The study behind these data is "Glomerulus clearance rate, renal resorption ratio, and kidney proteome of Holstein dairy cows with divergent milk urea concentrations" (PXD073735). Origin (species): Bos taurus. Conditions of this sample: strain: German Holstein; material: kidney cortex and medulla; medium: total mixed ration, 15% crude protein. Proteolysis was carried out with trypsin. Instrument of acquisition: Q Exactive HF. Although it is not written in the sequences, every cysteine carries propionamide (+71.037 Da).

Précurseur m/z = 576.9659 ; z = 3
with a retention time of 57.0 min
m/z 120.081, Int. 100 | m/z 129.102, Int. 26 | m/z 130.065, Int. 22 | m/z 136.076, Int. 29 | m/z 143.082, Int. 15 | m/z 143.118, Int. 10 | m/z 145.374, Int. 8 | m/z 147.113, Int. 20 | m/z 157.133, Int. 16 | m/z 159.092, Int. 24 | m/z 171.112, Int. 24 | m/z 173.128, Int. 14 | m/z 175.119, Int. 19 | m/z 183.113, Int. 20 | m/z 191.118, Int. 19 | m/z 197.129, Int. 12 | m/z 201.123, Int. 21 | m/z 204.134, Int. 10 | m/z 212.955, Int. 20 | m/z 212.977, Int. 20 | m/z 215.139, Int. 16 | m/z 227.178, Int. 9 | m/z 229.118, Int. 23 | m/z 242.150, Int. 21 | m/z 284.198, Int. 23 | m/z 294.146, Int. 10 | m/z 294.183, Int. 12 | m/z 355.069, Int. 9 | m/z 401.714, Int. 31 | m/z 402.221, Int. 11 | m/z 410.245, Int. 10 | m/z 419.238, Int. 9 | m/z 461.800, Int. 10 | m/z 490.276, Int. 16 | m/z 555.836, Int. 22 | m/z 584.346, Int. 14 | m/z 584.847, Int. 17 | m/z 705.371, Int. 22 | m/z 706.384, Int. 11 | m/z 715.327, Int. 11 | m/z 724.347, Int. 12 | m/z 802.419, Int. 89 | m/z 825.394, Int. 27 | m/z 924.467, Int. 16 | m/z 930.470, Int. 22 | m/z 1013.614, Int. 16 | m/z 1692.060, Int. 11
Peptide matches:
1. AAVASVNWGAPSQAFPR (99%)
Formula: C78H117N23O22 | Calculated monoisotopic mass: 1727.8744 Da | Precursor error: +0.9 ppm | Share of listed intensity explained: 40% | Bonds covered: 8 of 16 | Organism: Bos taurus | Precursor neutral mass: 1727.876 Da
Peaks accounted for: y(1) (175.119); y(3) (419.238); y(4) (490.276); y(6) (705.371); y(7) (802.419); y(7)(2+) (401.714); y(9) (930.470); b(2) (143.082); b(3) (242.150); y(3)-NH3 (402.221); immonium F (120.081); immonium W (159.092)